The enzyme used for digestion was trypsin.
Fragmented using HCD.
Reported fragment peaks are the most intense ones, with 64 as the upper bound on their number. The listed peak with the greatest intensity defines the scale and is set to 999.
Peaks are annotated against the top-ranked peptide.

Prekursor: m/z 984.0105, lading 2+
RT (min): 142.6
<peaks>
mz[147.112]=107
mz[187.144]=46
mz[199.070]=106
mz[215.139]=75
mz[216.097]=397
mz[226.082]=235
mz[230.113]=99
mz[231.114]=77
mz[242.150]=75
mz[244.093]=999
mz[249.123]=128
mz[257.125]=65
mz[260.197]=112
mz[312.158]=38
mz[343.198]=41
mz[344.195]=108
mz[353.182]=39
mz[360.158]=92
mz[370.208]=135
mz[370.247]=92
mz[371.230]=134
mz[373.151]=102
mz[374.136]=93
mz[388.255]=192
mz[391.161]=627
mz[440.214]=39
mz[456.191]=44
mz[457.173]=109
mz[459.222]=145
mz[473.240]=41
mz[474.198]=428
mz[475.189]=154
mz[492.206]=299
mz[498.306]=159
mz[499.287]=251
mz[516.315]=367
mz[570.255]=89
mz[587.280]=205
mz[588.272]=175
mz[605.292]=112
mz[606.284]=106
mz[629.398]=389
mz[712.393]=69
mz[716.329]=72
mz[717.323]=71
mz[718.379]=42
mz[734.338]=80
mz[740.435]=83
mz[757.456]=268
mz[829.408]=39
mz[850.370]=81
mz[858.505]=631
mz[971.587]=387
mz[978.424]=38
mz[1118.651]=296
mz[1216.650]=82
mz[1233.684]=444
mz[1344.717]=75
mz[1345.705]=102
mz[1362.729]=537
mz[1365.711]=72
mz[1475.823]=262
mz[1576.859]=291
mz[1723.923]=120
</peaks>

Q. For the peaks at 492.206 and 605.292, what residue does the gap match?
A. Subtraction gives 113.086, which matches the residue mass of leucine or isoleucine (L/I) (113.084).

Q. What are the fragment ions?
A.
m/z 147.112: y1
m/z 187.144: int TL-CO
m/z 215.139: int TL
m/z 216.097: a2
m/z 226.082: b2-H2O
m/z 230.113: int TQ
m/z 231.114: int FT-H2O
m/z 242.150: int QI
m/z 244.093: b2
m/z 249.123: int FT
m/z 257.125: int QQ
m/z 260.197: y2
m/z 343.198: int LTQ
m/z 370.208: int QIQ
m/z 370.247: y3-H2O
m/z 371.230: y3-NH3
m/z 373.151: b3-H2O
m/z 374.136: b3-NH3
m/z 388.255: y3
m/z 391.161: b3
m/z 474.198: b4-H2O
m/z 492.206: b4
m/z 498.306: y4-H2O
m/z 499.287: y4-NH3
m/z 516.315: y4
m/z 587.280: b5-H2O
m/z 588.272: b5-NH3
m/z 605.292: b5
m/z 629.398: y5
m/z 716.329: b6-H2O
m/z 734.338: b6
m/z 740.435: y6-NH3
m/z 757.456: y6
m/z 858.505: y7
m/z 971.587: y8
m/z 978.424: b8-H2O
m/z 1118.651: y9
m/z 1216.650: y10-NH3
m/z 1233.684: y10
m/z 1344.717: y11-H2O
m/z 1345.705: y11-NH3
m/z 1362.729: y11
m/z 1475.823: y12
m/z 1576.859: y13
m/z 1723.923: y14

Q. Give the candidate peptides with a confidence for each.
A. NEFTLEDFLTQIQQLK
P(correct): 99%

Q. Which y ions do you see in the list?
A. y1, y2, y3, y4, y5, y6, y7, y8, y9, y10, y11, y12, y13 and y14.